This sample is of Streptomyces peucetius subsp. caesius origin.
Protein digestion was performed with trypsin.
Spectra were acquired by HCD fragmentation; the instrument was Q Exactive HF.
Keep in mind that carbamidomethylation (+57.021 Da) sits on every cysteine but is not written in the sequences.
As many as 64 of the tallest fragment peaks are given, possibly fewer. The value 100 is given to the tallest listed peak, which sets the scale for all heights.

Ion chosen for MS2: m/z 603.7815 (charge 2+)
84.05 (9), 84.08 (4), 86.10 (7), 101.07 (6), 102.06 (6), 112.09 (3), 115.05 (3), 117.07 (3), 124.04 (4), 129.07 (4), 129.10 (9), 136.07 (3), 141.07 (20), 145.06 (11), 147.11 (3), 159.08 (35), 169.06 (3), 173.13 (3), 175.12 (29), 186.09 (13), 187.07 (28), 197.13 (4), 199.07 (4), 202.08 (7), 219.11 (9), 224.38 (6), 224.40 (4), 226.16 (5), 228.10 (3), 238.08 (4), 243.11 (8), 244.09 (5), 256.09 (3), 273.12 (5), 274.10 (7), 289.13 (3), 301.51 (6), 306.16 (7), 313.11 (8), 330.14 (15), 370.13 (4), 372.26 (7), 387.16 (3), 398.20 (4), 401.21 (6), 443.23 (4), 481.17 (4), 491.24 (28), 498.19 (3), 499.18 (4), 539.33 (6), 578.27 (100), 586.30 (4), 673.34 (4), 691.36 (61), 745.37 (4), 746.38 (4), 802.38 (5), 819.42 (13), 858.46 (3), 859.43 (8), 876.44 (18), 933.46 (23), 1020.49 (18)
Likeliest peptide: GESGGQISGQMR
Match confidence: 0.99
Not ruled out: none close
Mods: none
Chemical formula: C46H79N17O19S
Calculated monoisotopic mass: 1205.5459 Da
Source protein: Valine--tRNA ligase (valS, A0ABY6I816)
Order taken from the database: G1-E2, G9-Q10
Fragment assignments:
- 84.05: immonium E-H2O
- 86.10: immonium L/I
- 101.07: immonium Q
- 102.06: immonium E
- 112.09: immonium R-NH3
- 115.05: int GG
- 117.07: int SG-CO
- 145.06: int SG
- 159.08: a2
- 169.06: b2-H2O
- 175.12: y1
- 186.09: int GQ
- 187.07: b2
- 202.08: int SGG
- 243.11: int GGQ
- 256.09: b3-H2O
- 273.12: int SGQ
- 274.10: b3
- 289.13: y2-NH3
- 306.16: y2
- 313.11: b4-H2O
- 330.14: int SGGQ
- 370.13: b5-H2O
- 401.21: y7-H2O^2+
- 491.24: y4
- 498.19: b6-H2O
- 499.18: b6-NH3
- 578.27: y5
- 673.34: y6-H2O
- 691.36: y6
- 802.38: y7-NH3
- 819.42: y7
- 876.44: y8
- 933.46: y9
- 1020.49: y10